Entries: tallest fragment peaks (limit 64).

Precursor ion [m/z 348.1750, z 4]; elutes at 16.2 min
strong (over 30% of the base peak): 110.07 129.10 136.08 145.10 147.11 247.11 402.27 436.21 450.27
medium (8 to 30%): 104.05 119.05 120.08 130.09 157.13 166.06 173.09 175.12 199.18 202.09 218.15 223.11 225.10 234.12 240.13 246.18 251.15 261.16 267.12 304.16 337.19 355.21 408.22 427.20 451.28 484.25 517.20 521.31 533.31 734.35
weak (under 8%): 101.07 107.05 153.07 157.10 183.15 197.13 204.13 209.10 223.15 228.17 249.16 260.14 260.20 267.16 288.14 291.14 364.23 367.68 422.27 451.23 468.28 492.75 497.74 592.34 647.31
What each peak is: y1 +K 147.11; y2 +A 218.15; y3 +H 355.21; y4 +E 484.25; y5 +Y 647.31; y6 +S 734.35; y6++ 367.68; y7++ +H 436.21; y7+++ 291.14; y8++ +I 492.75; y1-H2O 129.10; y1-NH3 130.09; y7-H2O++ 427.20; int(IIH) 364.23; int(HSYE) 517.20; imm H 110.07; imm Y 136.08
Match: EYIIHSYEHAK
Confidence: 0.99
PTMs: none | Monoisotopic mass: 1388.6725 Da | Explained intensity: 42% | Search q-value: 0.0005 | Source protein: Ribosome maturation factor RimM (rimM, O25767) | Species: Helicobacter pylori | Precursor neutral mass: 1388.671 Da | Order not shown by the fragments: E1-I3
Probably mixed in: TALFGGK/2 at m/z 347.20, with b2 173.09; y2 204.13; y3 261.16; y4 408.22; y5 521.31; y6 592.34

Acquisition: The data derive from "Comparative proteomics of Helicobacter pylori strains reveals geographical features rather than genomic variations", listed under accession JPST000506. The sample: organism: Helicobacter pylori. Protease for the digest: trypsin.